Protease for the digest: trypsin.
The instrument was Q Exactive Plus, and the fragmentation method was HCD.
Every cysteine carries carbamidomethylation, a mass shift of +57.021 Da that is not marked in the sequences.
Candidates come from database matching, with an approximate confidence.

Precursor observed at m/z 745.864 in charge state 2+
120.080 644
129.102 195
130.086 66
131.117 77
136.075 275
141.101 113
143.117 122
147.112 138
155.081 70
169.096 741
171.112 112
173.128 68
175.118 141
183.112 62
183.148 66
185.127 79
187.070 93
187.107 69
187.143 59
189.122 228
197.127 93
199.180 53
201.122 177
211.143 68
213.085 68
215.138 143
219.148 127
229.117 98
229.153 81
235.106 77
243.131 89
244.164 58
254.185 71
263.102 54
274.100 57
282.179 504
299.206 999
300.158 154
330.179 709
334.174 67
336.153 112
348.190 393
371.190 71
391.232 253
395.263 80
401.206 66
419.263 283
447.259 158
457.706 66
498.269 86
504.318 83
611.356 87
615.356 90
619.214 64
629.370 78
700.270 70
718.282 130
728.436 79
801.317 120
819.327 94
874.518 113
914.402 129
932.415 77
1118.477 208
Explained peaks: 171.112 -> y2-H2O; 189.122 -> y2; 274.100 -> b3; 619.214 -> b6; 700.270 -> b7-H2O; 718.282 -> b7; 801.317 -> b8-H2O; 819.327 -> b8; 914.402 -> b9-H2O; 932.415 -> b9; 1118.477 -> b11
Best match: SGETEDVTIADLAVA (prob. 90%)
Molecular formula: C62H103N15O27
Monoisotopic mass: 1489.7148 Da
Bond coverage: 7 of 14
Measured neutral mass: 1489.713 Da
Order taken from the database: S1-E3, T4-D6, A10-D11, L12-A13, V14-A15